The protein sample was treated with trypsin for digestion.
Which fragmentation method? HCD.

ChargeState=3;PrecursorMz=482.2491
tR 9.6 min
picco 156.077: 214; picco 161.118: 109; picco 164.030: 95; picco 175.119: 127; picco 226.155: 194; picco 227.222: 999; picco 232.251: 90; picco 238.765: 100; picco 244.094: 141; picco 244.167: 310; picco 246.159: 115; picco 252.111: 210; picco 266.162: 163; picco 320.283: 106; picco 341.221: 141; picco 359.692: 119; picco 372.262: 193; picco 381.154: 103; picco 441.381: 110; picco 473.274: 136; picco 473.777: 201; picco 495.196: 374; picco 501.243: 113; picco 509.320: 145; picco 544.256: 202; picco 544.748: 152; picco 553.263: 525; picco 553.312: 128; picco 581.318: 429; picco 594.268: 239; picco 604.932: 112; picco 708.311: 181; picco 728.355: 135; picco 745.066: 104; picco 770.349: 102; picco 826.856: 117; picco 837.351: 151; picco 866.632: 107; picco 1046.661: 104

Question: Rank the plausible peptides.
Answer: HNENVNEVHKPK
Chance of being right: 99%

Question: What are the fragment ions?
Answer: [(226.155, "y2-H2O"), (244.167, "y2"), (252.111, "b2"), (372.262, "y3"), (381.154, "b3"), (495.196, "b4"), (509.320, "y4"), (594.268, "b5"), (708.311, "b6"), (837.351, "b7")]

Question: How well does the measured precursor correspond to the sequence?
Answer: By calculation the m/z is 482.2479, which means an error of +2.5 ppm.

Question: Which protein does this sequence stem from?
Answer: Leiomodin-1 (lmod1b, A0AC58GSZ5), residues 334 to 345.